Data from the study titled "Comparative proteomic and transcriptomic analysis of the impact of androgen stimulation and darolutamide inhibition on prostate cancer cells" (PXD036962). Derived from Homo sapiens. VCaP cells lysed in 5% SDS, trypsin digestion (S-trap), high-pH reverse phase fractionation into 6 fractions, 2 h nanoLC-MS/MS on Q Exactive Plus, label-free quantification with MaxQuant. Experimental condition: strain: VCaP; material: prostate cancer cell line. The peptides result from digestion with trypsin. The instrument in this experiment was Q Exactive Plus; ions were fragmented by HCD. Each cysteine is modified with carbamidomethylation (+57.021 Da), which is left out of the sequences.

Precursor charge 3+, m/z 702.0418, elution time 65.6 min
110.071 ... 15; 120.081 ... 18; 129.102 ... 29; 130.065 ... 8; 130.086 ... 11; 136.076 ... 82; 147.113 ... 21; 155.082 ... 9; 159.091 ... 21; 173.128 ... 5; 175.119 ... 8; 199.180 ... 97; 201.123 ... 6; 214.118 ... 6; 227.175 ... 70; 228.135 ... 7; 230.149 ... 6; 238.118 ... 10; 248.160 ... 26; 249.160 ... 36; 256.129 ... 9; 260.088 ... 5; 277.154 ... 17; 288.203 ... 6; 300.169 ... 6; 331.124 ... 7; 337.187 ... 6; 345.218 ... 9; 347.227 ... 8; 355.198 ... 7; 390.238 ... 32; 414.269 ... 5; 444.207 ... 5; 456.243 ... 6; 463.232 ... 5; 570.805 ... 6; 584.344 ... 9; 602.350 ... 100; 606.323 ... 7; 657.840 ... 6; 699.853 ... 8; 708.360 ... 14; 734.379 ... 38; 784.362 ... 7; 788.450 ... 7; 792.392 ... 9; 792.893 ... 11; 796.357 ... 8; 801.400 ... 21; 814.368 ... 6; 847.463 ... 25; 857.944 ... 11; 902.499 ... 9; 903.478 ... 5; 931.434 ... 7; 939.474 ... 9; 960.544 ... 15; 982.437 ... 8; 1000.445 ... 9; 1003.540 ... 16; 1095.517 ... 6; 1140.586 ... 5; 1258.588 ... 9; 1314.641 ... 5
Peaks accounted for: {"147.11": "y1", "248.16": "y2", "347.23": "y3", "602.35": "y6", "788.45": "y8", "902.50": "y9", "1003.54": "y10", "570.81": "y11(2+)", "657.84": "y13(2+)", "708.36": "y14(2+)", "801.40": "y15(2+)", "857.94": "y16(2+)", "939.47": "y17(2+)", "227.18": "b2", "390.24": "b3", "129.10": "y1-18", "130.09": "y1-17", "230.15": "y2-18", "584.34": "y6-18", "699.85": "y14-17(2+)", "792.39": "y15-18(2+)", "792.89": "y15-17(2+)", "199.18": "a2", "155.08": "PG internal", "173.13": "TV-28 internal", "201.12": "TV internal", "238.12": "PGT-18 internal", "249.16": "LY-28 internal", "256.13": "PGT internal", "277.15": "LY internal", "300.17": "LW internal", "355.20": "VPGT internal", "456.24": "PGTVT internal", "463.23": "YLW internal", "110.07": "immonium H", "136.08": "immonium Y", "159.09": "immonium W"}
Ranked matches:
- LLYLWTSSHTNSVPGTVTK, probability 99%
Explained intensity: 75% | Protein: Phosphatidylinositol 4-phosphate 3-kinase C2 domain-containing subunit alpha (PIK3C2A, O00443) | Location: 808-826 | Species: Homo sapiens | Order taken from the database: S12-V13, P14-T16